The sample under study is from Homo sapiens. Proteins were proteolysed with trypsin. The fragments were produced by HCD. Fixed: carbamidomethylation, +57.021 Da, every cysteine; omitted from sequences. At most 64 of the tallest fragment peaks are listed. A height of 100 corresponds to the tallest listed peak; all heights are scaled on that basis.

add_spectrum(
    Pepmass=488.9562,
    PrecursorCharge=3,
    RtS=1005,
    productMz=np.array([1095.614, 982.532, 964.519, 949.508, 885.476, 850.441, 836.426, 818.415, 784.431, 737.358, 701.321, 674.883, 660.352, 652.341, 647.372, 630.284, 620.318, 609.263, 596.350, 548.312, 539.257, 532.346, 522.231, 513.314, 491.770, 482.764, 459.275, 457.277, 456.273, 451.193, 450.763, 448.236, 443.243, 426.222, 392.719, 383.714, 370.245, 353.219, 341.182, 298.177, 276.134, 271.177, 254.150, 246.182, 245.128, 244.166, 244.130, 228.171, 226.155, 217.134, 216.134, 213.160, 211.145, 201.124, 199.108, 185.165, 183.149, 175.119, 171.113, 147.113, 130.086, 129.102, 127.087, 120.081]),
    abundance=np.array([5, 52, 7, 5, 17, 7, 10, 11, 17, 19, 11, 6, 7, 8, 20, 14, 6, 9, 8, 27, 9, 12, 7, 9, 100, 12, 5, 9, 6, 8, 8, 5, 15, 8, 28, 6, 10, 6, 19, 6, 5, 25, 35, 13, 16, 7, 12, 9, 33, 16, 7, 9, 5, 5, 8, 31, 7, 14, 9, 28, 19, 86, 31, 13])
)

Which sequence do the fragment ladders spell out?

Precursor (3+) at m/z 488.9562: neutral mass 1463.847 Da.

Here is the y series, read from the C-terminus and starting from water plus a proton (19.018):
y1 147.113: +128.095 = K
y2 246.182: +99.069 = V
y? 532.346: +286.164 = unidentified residues
y? 647.372: +115.026 = D
y? 784.431: +137.059 = H
y? 885.476: +101.045 = T
y? 982.532: +97.056 = P
y? 1095.614: +113.082 = L/I
From the last y ion to the intact peptide (MH+): 369.24 = unidentified residues

b-ion ladder, read starting at the N-terminus, from a single proton (1.007):
b? 271.177: +270.170 = unidentified residues
b? 370.245: +99.068 = V

That gives [270.170 Da]VLPTHD[286.164 Da]VK; these steps do not settle the rest. Each L may be isoleucine.

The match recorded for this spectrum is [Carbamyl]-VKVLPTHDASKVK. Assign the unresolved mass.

- [Carbamyl]-VK: calculated 270.169, observed 270.170
- ASK: calculated 286.164, observed 286.164
Peptide mass: 1463.846 Da (calculated).

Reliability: 0.99
Peaks accounted for: 127.087 b2-18^2; 129.102 y1-18; 130.086 y1-17; 147.113 y1; 171.113 internal-PT-28; 183.149 internal-LP-28; 185.165 internal-VL-28; 199.108 internal-PT; 211.145 internal-LP; 213.160 internal-VL; 216.134 internal-SK; 228.171 y2-18; 246.182 y2; 254.150 b2-17; 271.177 b2; 353.219 b3-17; 370.245 b3; 383.714 y7-18^2; 392.719 y7^2; 443.243 y8^2; 451.193 internal-PTHD; 482.764 y9-18^2; 491.770 y9^2; 522.231 internal-PTHDA; 532.346 y5; 548.312 y10^2; 609.263 internal-PTHDAS; 647.372 y6; 784.431 y7; 885.476 y8; 964.519 y9-18; 982.532 y9; 1095.614 y10